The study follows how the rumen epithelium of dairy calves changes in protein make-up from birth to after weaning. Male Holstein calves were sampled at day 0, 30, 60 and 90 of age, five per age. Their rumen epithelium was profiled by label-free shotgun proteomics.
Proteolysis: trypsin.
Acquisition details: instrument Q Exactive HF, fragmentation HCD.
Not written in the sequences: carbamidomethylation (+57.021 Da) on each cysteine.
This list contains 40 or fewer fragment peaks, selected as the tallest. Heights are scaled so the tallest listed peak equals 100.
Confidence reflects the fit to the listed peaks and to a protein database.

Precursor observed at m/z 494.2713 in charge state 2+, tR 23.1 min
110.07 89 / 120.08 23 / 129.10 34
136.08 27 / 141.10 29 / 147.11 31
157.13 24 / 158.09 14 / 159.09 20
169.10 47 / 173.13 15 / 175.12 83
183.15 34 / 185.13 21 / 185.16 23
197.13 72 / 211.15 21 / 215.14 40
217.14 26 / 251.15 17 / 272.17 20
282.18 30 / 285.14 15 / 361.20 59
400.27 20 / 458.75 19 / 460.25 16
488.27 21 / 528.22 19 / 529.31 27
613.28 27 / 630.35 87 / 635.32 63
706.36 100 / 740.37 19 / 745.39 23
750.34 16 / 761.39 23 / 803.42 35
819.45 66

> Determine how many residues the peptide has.
Length: 10 residues.

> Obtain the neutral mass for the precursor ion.
The m/z less the proton mass (1.00728), all multiplied by 2, is 986.528 Da.

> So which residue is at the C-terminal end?
R (arginine).

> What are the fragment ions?
120.08 imm. F, 141.10 a(2)+, 158.09 y(1)-NH3+, 169.10 b(2)+, 175.12 y(1)+, 282.18 b(3)+, 458.75 y(9)++, 635.32 y(6)+, 706.36 y(7)+, 819.45 y(8)+

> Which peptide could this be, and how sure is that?
APLAFQAGGR (confidence 99%)

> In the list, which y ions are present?
y1, y6, y7, y8 and y9.

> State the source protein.
Chondroitin sulfate proteoglycan 4 (CSPG4, F1MY84), residues 237 to 246.

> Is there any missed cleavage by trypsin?
None.